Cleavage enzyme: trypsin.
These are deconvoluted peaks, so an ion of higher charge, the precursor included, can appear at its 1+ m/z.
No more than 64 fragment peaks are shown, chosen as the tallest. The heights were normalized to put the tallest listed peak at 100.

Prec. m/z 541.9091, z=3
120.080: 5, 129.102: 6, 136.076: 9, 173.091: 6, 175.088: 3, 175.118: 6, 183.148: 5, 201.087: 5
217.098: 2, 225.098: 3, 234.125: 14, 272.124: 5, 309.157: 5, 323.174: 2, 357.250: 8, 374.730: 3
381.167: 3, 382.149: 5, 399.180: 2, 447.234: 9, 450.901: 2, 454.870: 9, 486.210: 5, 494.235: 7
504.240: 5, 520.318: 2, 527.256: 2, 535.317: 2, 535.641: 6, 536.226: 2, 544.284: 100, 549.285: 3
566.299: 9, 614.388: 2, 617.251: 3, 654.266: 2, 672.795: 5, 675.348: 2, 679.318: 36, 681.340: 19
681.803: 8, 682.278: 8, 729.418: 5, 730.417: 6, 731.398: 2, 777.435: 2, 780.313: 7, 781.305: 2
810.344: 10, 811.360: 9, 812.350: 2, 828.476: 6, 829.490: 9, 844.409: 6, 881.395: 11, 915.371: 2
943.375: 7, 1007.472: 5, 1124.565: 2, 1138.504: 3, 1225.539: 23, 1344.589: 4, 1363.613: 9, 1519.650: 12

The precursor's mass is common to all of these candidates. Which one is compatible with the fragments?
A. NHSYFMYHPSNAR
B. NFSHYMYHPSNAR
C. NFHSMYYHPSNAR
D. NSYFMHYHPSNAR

C. Matching b and y ions: 7 for A, 10 for B, 15 for C and 7 for D.

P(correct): 99%
Annotated peaks: 120.080 is immonium F | 136.076 is immonium Y | 175.118 is y1 | 225.098 is internal-HS | 234.125 is a2 | 381.167 is b3-18 | 382.149 is b3-17 | 399.180 is b3 | 447.234 is y4 | 454.870 is y11^3 | 486.210 is b4 | 504.240 is y8^2 | 527.256 is y5-17 | 536.226 is precursor-17^3 | 544.284 is y5 | 617.251 is b5 | 672.795 is y11-18^2 | 681.340 is y6 | 681.803 is y11^2 | 780.313 is b6 | 844.409 is y7 | 943.375 is b7 | 1007.472 is y8 | 1138.504 is y9 | 1225.539 is y10 | 1344.589 is y11-18